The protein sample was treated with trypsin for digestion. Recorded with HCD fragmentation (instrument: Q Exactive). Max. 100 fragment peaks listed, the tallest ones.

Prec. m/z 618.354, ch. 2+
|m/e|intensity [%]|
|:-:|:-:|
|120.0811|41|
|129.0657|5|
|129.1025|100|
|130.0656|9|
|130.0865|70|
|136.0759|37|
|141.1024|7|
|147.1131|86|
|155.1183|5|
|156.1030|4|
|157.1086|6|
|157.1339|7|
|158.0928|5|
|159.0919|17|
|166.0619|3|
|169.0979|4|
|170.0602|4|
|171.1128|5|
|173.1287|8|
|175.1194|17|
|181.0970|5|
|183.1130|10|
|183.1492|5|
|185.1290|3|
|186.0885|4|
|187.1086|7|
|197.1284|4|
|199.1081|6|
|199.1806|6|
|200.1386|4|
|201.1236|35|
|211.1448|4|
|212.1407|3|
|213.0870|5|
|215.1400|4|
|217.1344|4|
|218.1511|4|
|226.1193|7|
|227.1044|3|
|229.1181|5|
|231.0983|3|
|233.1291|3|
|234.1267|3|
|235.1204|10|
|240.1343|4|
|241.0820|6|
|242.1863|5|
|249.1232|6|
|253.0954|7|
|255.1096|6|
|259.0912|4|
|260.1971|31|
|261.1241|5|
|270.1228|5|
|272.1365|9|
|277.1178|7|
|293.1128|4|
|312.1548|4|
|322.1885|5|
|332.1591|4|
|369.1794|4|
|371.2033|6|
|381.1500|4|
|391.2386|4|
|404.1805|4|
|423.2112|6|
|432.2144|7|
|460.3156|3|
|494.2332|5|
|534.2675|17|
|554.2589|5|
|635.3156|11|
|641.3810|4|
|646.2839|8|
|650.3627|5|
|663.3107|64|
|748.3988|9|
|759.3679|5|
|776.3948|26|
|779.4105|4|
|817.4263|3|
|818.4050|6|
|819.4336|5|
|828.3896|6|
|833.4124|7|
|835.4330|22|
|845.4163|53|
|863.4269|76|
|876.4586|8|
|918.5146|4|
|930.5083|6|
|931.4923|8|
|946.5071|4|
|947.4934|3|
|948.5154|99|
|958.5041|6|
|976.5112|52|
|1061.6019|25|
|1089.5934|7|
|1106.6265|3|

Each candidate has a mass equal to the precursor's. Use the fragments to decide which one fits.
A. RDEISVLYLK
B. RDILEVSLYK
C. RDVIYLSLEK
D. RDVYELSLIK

Best fit: D
Compare the matched b and y ions: 5 for A, 3 for B, 4 for C and 13 for D.

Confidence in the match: very high
Ions assigned:
* 129.10 = y1-H2O
* 130.09 = y1-NH3
* 136.08 = immonium Y
* 147.11 = y1
* 173.13 = int. LS-CO
* 183.11 = int. LS-H2O
* 201.12 = int. LS
* 242.19 = y2-H2O
* 255.11 = b2-NH3
* 260.20 = y2
* 272.14 = b2
* 293.11 = int. YE
* 332.16 = b5++
* 371.20 = b3
* 423.21 = b7-H2O++
* 432.21 = b7++
* 460.32 = y4
* 534.27 = b4
* 635.32 = a5
* 646.28 = b5-NH3
* 663.31 = b5
* 748.40 = a6
* 759.37 = b6-NH3
* 776.39 = b6
* 835.43 = a7
* 845.42 = b7-H2O
* 863.43 = b7
* 948.52 = a8
* 958.50 = b8-H2O
* 976.51 = b8
* 1061.60 = a9
* 1089.59 = b9